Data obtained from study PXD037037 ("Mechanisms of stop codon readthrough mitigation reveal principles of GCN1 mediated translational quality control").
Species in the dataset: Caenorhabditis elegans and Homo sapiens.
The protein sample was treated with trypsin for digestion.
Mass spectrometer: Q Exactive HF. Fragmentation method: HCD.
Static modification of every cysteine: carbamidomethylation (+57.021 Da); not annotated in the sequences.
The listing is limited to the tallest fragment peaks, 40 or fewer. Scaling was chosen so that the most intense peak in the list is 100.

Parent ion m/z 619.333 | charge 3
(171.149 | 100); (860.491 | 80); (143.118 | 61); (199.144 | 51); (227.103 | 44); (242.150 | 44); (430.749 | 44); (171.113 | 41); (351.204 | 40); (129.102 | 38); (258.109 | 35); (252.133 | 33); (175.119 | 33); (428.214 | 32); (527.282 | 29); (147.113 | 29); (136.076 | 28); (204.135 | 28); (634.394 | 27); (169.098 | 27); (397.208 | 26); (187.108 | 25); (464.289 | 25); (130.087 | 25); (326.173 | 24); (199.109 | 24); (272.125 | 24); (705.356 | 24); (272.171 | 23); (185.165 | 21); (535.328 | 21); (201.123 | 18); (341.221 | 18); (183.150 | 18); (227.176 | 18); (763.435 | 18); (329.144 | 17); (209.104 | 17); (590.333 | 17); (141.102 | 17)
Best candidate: VVADAAPATEAPEVALFGK (prob. 99%)
Modifications: none
Monoisotopic mass: 1854.9727 Da
Observed mass: 1854.977 Da
Specificity: one end was not made by the enzyme
Stretches of unproven order: A3-A6, P7-A11
Fragment assignments:
(171.149 | 100) (a2); (860.491 | 80) (y8); (143.118 | 61) (internal VA-CO); (199.144 | 51) (b2); (227.103 | 44) (internal PE); (242.150 | 44) (unknown); (430.749 | 44) (y8++); (171.113 | 41) (internal VA); (351.204 | 40) (y3); (129.102 | 38) (y1-H2O); (258.109 | 35) (internal ADA); (252.133 | 33) (unknown); (175.119 | 33) (unknown); (428.214 | 32) (unknown); (527.282 | 29) (b6); (147.113 | 29) (y1); (136.076 | 28) (unknown); (204.135 | 28) (y2); (634.394 | 27) (y6); (169.098 | 27) (internal AP); (397.208 | 26) (internal APEV); (187.108 | 25) (y2-NH3); (464.289 | 25) (y4); (130.087 | 25) (y1-NH3); (326.173 | 24) (internal PEV); (199.109 | 24) (internal PE-CO); (272.125 | 24) (unknown); (705.356 | 24) (unknown); (272.171 | 23) (unknown); (185.165 | 21) (unknown); (535.328 | 21) (y5); (201.123 | 18) (unknown); (341.221 | 18) (unknown); (183.150 | 18) (unknown); (227.176 | 18) (unknown); (763.435 | 18) (y7); (329.144 | 17) (internal ADAA); (209.104 | 17) (unknown); (590.333 | 17) (unknown); (141.102 | 17) (internal AP-CO)